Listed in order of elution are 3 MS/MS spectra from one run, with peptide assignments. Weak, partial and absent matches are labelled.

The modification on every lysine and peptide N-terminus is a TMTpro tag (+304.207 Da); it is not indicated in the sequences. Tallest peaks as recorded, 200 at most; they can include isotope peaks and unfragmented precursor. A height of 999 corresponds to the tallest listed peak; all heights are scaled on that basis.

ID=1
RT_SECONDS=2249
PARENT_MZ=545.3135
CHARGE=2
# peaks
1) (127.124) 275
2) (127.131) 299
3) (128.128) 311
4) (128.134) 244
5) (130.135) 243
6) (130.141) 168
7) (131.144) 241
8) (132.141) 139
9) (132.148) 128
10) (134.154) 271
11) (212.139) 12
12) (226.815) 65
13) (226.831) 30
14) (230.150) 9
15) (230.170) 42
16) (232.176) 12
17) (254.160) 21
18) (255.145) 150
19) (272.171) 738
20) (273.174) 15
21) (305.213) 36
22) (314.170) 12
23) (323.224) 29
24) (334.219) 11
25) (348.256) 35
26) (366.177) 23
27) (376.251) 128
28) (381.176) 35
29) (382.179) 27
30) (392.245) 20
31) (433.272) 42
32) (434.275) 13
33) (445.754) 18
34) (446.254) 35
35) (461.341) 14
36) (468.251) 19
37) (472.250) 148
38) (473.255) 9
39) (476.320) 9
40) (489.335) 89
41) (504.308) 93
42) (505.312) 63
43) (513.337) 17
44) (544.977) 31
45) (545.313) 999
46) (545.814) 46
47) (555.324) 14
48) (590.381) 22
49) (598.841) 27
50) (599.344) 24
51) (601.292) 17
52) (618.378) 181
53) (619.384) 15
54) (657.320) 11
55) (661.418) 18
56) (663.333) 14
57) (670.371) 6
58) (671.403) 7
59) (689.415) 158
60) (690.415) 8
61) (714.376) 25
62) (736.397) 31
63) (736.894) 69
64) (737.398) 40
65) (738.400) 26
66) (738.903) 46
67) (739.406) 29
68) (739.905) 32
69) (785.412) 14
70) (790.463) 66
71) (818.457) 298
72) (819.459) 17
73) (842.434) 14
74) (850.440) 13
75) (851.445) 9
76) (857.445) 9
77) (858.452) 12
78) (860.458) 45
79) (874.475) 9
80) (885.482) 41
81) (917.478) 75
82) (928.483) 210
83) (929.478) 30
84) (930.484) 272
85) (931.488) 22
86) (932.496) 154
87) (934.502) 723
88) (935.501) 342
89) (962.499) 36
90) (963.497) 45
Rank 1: AIEAEPR [0.75] / other [0.25]
Observed mass: 1088.612 Da
What each peak is:
ion	m/z
tag reporter	127.124
tag reporter	127.131
tag reporter	128.128
tag reporter	128.134
tag reporter	130.135
tag reporter	130.141
tag reporter	131.144
tag reporter	132.141
tag reporter	132.148
tag reporter	134.154
y2-18	254.160
y2-17	255.145
y2	272.171
y2+i	273.174
cleaved tag	305.213
internal IEA	314.170
a1	348.256
b1	376.251
a2	461.341
y4	472.250
y4+i	473.255
b2	489.335
precursor^2	545.313
precursor^2+i	545.814
a3	590.381
y5	601.292
b3	618.378
b3+i	619.384
a4	661.418
b4-18	671.403
b4	689.415
b4+i	690.415
y6	714.376
a5	790.463
b5	818.457
b5+i	819.459

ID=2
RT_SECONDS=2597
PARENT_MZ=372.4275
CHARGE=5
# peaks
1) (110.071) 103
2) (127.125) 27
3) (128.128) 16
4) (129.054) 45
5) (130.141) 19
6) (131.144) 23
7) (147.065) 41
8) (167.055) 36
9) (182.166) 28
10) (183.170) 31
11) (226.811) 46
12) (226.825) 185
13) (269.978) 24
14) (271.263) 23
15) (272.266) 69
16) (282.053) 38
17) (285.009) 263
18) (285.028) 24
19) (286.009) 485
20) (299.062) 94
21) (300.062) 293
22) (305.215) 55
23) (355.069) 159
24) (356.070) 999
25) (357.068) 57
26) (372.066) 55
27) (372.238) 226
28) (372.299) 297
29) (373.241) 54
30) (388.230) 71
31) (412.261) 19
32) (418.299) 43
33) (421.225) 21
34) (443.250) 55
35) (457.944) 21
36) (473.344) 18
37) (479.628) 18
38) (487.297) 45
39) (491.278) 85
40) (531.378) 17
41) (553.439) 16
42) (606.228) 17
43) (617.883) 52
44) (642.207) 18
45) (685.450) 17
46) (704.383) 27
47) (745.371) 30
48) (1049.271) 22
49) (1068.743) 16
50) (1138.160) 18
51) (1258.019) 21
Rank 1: LLHRPLAEHVVNR [0.50] / other [0.50]
Observed mass: 1857.101 Da
What each peak is:
ion	m/z
imm. H	110.071
tag reporter	127.125
tag reporter	128.128
tag reporter	130.141
tag reporter	131.144
cleaved tag	305.215
y3	388.230
b8^3	412.261
b1	418.299
y11^3	443.250
b9^3	457.944
y4	487.297
b2	531.378
b8^2	617.883

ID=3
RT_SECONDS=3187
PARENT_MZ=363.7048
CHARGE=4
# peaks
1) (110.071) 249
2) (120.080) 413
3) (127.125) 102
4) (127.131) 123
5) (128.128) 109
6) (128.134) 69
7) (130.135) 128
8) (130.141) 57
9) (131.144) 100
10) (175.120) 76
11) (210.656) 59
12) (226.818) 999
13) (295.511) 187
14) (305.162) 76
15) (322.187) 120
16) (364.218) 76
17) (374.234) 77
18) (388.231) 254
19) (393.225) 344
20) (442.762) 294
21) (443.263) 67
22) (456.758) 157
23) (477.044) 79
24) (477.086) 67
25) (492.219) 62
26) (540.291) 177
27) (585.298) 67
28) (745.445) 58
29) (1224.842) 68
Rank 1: RWQHFAFR [0.98]
PTMs: only the fixed ones
Formula: C63[13C]7H99N19[15N]2O13
Observed mass: 1450.790 Da
Order taken from the database: R1-Q3
What each peak is:
ion	m/z
imm. H	110.071
imm. F	120.080
tag reporter	127.125
tag reporter	127.131
tag reporter	128.128
tag reporter	128.134
tag reporter	130.135
tag reporter	130.141
tag reporter	131.144
y1	175.120
y2-17	305.162
y2	322.187
b3^2	388.231
y3	393.225
b4^2	456.758
y4	540.291

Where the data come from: Protein digestion was performed with trypsin. Analysis was carried out on Orbitrap Fusion Lumos.